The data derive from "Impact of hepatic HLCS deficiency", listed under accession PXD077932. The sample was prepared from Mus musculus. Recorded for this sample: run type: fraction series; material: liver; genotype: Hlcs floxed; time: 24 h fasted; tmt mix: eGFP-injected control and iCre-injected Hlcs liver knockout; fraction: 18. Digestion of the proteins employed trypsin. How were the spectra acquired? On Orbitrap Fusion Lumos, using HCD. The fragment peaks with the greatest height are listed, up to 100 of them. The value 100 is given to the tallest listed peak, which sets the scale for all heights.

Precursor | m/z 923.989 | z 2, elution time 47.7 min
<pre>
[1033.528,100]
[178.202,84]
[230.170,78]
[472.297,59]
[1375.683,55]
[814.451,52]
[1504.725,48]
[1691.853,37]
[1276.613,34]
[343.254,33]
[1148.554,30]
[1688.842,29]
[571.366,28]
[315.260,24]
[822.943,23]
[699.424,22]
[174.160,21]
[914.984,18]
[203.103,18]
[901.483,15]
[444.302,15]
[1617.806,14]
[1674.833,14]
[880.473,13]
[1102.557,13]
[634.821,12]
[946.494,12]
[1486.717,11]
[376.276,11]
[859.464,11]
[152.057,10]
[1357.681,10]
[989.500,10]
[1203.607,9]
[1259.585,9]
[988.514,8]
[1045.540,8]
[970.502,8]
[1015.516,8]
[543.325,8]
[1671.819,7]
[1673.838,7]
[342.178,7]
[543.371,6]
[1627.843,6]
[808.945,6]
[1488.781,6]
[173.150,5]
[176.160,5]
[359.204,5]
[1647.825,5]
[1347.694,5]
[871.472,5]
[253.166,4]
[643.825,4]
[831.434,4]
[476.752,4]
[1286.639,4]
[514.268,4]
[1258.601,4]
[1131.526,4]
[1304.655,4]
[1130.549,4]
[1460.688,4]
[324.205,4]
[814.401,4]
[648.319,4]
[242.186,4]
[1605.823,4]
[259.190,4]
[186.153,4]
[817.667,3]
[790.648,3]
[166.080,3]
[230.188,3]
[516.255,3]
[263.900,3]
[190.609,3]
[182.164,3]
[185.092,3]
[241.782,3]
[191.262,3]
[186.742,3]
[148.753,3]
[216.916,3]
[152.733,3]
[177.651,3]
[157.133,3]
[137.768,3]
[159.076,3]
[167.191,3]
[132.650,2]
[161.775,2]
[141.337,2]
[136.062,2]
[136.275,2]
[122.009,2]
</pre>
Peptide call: [+229.1629]-IEVQDSSGGTTALRPS
Confidence: confident, 99%
Bonds covered: 15 of 15
Matched peaks:
  159.076 internal GT
  185.092 y2-H2O
  203.103 y2
  230.170 cleaved tag
  315.260 a1
  342.178 y3-NH3
  343.254 b1
  359.204 y3
  444.302 a2
  472.297 b2
  543.325 y5
  543.371 a3
  571.366 b3
  699.424 b4
  814.451 b5
  822.943 b14²⁺
  859.464 y9
  871.472 b15²⁺
  901.483 b6
  914.984 prec-H2O²⁺
  946.494 y10
  970.502 b7-H2O
  988.514 b7
  1015.516 y11-H2O
  1033.528 y11
  1045.540 b8
  1102.557 b9
  1130.549 y12-H2O
  1131.526 y12-NH3
  1148.554 y12
  1203.607 b10
  1258.601 y13-H2O
  1259.585 y13-NH3
  1276.613 y13
  1286.639 b11-H2O
  1304.655 b11
  1347.694 a12
  1357.681 b12-H2O
  1375.683 b12
  1486.717 y15-H2O
  1488.781 b13
  1504.725 y15
  1627.843 b14-NH3